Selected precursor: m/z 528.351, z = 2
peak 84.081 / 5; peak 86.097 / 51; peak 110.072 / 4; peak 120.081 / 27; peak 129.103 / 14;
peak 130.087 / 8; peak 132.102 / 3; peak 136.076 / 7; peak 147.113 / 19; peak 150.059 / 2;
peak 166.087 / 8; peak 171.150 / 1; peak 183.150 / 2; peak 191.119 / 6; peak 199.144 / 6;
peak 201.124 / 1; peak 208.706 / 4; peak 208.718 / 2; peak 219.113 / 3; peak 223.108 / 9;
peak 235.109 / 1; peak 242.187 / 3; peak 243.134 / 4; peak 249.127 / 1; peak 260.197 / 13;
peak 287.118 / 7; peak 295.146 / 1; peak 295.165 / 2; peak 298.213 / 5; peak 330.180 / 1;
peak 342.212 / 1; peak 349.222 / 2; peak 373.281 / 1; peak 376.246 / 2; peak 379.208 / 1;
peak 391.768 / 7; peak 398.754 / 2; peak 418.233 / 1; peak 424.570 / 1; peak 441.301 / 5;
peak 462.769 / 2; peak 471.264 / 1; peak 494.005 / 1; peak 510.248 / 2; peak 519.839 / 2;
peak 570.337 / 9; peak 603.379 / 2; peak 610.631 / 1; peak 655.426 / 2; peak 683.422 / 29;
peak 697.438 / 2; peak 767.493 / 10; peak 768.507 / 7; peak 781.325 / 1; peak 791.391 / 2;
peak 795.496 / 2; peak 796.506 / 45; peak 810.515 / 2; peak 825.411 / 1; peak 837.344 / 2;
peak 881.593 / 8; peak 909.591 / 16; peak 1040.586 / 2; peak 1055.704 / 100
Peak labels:
* 147.113 = y1
* 260.197 = y2
* 373.281 = y3
* 471.264 = b4
* 570.337 = b5
* 683.422 = b6
* 342.212 = b6^2
* 796.506 = b7
* 398.754 = b7^2
* 909.591 = b8
* 129.103 = y1-H2O
* 130.087 = y1-NH3
* 242.187 = y2-H2O
* 655.426 = a6
* 768.507 = a7
* 881.593 = a8
* 519.839 = precursor-NH3^2
* 84.081 = immonium K-NH3
* 86.097 = immonium L/I
Putative peptide: NRSIVLLLK [50%]; or DLRGKILIK [20%]; or KRADVLLLK [15%]

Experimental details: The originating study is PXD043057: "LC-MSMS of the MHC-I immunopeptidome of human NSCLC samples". Sample organism: Homo sapiens. Sample conditions: material: lung tumor tissue; clinical group: non-small cell lung carcinoma; extract: MHC class I immunoprecipitation (W6/32), eluted peptides. These peptides were analyzed without prior protease digestion. MS/MS acquired on orbitrap.